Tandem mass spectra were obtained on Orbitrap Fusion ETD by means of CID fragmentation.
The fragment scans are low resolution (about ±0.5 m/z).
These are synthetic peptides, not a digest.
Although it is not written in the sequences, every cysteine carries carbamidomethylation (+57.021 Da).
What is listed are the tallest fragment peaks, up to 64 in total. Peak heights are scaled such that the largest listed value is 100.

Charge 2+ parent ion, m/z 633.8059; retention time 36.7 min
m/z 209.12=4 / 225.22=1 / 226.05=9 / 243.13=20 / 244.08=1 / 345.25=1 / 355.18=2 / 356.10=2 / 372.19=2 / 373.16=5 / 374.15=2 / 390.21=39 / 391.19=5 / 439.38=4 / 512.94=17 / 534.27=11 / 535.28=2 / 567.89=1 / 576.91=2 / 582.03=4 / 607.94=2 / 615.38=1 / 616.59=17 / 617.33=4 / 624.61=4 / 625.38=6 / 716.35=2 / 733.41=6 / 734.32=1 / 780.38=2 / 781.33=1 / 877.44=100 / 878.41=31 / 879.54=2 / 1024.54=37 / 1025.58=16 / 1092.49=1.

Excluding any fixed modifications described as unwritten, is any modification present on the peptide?
No modification to report.

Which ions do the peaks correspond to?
{"534.27": "y_4+", "780.38": "y_6+", "877.44": "y_7+", "439.38": "y_7++", "1024.54": "y_8+", "512.94": "y_8++", "243.13": "b_2+", "390.21": "b_3+", "733.41": "b_6+", "1092.49": "b_9+", "226.05": "b_2-NH3+", "372.19": "b_3-H2O+", "373.16": "b_3-NH3+", "617.33": "b_5-NH3+", "716.35": "b_6-NH3+", "391.19": "b_3+ isotope", "535.28": "y_4+ isotope", "734.32": "b_6+ isotope", "781.33": "y_6+ isotope", "878.41": "y_7+ isotope", "1025.58": "y_8+ isotope"}

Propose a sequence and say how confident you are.
1) NQFPFVCQAR - 0.99

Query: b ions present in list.
b2, b3, b6 and b9.